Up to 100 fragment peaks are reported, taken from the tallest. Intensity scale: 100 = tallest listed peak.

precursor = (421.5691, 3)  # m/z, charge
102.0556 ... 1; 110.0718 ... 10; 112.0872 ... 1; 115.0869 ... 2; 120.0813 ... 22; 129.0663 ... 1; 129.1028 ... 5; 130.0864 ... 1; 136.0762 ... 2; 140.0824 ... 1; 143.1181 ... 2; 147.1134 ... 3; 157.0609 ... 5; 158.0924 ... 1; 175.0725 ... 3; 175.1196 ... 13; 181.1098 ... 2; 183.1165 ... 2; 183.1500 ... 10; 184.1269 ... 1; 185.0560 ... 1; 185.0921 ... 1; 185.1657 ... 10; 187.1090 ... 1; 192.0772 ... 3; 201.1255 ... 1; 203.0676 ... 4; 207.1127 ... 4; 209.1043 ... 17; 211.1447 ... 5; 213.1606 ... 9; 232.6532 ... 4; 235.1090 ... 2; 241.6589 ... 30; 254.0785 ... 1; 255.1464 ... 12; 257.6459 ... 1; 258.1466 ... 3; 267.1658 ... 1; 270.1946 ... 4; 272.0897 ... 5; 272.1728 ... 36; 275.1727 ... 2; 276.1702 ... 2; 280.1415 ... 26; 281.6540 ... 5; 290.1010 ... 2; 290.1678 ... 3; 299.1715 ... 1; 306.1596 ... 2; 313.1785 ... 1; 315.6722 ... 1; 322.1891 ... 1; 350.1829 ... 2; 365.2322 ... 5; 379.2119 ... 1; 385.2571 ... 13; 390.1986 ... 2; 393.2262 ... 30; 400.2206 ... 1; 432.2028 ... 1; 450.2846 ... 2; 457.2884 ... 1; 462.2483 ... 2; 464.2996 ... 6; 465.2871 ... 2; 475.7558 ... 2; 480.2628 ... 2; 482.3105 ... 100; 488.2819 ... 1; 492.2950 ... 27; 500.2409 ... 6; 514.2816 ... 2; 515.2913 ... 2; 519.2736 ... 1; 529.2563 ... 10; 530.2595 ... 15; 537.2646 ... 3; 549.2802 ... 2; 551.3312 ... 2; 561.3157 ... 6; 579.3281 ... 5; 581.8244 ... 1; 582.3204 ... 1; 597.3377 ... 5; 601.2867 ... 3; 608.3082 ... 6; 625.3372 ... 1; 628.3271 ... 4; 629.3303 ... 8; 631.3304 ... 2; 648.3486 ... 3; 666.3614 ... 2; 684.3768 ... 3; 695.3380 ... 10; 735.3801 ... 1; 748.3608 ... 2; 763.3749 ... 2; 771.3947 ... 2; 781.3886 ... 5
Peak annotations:
m/z 110.0718: H immonium
m/z 112.0872: R-NH3 immonium
m/z 157.0609: int. SS-H2O
m/z 158.0924: y1-NH3+
m/z 175.0725: int. SS
m/z 175.1196: y1+
m/z 181.1098: a2+
m/z 183.1500: int. PL-CO
m/z 185.0560: int. SD-H2O
m/z 185.1657: int. LV-CO
m/z 187.1090: int. VS
m/z 203.0676: int. SD
m/z 209.1043: b2+
m/z 211.1447: int. PL
m/z 213.1606: int. LV
m/z 241.6589: y4++
m/z 255.1464: y2-NH3+
m/z 272.0897: int. SSD-H2O
m/z 272.1728: y2+
m/z 280.1415: b3+
m/z 290.1010: int. SSD
m/z 290.1678: b6++
m/z 299.1715: y5++
m/z 322.1891: int. HAL
m/z 365.2322: a4+
m/z 385.2571: y3+
m/z 393.2262: b4+
m/z 464.2996: y4-H2O+
m/z 465.2871: y4-NH3+
m/z 482.3105: y4+
m/z 492.2950: b5+
m/z 551.3312: a6+
m/z 561.3157: b6-H2O+
m/z 579.3281: b6+
m/z 597.3377: y5+
m/z 648.3486: b7-H2O+
m/z 666.3614: b7+
m/z 684.3768: y6+
m/z 763.3749: b8-H2O+
m/z 781.3886: b8+
Assignment: AHALVSSDPLPR
How sure: high, 99%
Modifications: none | Elemental formula: C55H91N17O17 | Explained intensity: 70% | Bonds covered: 10 of 11 | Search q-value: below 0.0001 | From protein: Amino acid ABC transporter, periplasmic amino acid-binding protein (DVU_0675, Q72EA3) | Measured neutral mass: 1261.685 Da | Residues whose order the peaks leave open: A1-H2

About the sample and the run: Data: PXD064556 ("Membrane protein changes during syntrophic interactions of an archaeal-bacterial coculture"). Organisms in this study: Nitratidesulfovibrio vulgaris str. Hildenborough and Methanococcus maripaludis S2. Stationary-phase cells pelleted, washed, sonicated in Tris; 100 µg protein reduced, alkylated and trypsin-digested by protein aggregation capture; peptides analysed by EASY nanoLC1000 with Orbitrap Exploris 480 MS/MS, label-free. The digest was prepared with trypsin. The spectra come from Orbitrap Exploris 480, and fragmentation was by HCD.